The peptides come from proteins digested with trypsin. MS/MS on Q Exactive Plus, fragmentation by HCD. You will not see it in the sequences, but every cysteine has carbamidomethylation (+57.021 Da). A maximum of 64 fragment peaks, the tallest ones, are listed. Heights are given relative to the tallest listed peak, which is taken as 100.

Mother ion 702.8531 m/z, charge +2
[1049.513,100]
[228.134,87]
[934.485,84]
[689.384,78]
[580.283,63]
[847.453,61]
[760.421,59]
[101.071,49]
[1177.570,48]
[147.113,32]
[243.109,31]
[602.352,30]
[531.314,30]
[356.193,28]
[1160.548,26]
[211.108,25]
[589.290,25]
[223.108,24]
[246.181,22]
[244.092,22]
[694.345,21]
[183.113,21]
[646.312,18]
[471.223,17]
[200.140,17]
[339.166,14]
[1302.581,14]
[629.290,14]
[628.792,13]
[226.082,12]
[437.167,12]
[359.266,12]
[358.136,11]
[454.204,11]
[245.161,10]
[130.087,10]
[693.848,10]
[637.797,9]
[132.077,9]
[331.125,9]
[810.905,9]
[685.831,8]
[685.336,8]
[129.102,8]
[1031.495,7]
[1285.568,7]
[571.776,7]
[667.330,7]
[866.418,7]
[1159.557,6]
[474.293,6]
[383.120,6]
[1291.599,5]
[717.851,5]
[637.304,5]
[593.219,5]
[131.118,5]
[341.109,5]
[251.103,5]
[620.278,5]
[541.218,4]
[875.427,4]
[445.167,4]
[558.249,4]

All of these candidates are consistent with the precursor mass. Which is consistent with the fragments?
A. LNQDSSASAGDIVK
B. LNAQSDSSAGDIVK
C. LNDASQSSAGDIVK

A - LNQDSSASAGDIVK. A count of matched b and y ions gives 18 for A, 13 for B and 13 for C.

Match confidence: 0.99
Assignments:
- 101.071: immonium Q
- 129.102: y1-H2O
- 130.087: y1-NH3
- 147.113: y1
- 200.140: a2
- 211.108: b2-NH3
- 228.134: b2
- 243.109: int(NQ)
- 244.092: int(QD)
- 246.181: y2
- 331.125: int(QDS)
- 339.166: b3-NH3
- 356.193: b3
- 358.136: int(NQD)
- 359.266: y3
- 445.167: int(NQDS)
- 471.223: b4
- 474.293: y4
- 531.314: y5
- 558.249: b5
- 580.283: y12-H2O++
- 589.290: y12++
- 602.352: y6
- 637.304: y13-H2O++
- 637.797: y13-NH3++
- 646.312: y13++
- 689.384: y7
- 693.848: precursor-H2O++
- 694.345: precursor-NH3++
- 760.421: y8
- 847.453: y9
- 934.485: y10
- 1031.495: y11-H2O
- 1049.513: y11
- 1159.557: y12-H2O
- 1160.548: y12-NH3
- 1177.570: y12